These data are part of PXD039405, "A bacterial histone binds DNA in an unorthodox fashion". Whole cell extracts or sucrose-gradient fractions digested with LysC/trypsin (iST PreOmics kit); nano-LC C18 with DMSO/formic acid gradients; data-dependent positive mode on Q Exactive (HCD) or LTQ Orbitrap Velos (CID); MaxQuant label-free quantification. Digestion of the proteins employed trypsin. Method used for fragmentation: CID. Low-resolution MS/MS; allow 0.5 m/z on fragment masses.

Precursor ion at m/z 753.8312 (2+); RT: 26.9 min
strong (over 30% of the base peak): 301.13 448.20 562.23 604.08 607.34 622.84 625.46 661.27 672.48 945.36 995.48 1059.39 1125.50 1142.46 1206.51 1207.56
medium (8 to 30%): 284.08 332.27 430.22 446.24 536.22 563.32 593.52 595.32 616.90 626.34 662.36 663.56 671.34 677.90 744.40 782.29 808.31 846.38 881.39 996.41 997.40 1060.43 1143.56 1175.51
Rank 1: YHFNHM(+15.99)GSANGQK
Probability: 99%
Other possibilities: none in contention
Mods: oxidation on M6
Intensity explained: 60%
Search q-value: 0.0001
Source protein: ABC transporter (B9G79_03690, A0A1Z3N5P5)
Protein positions: 139-151
Protein's organism: Bdellovibrio bacteriovorus
Observed mass: 1505.648 Da
Residues the ladder does not order: G7-A9, Q12-K13
Peak labels: 284.08 -> b2-NH3 | 301.13 -> b2 | 332.27 -> y3 | 430.22 -> b3-H2O | 446.24 -> y4 | 448.20 -> b3 | 562.23 -> b4 | 604.08 -> y6 or y11++ | 616.90 -> b11++ | 661.27 -> y7 | 662.36 -> y7 13C | 671.34 -> a5 | 672.48 -> y12++ | 808.31 -> y8 | 846.38 -> b6 | 945.36 -> y9 | 1059.39 -> y10 | 1060.43 -> y10 13C | 1175.51 -> b10 | 1206.51 -> y11 | 1207.56 -> y11 13C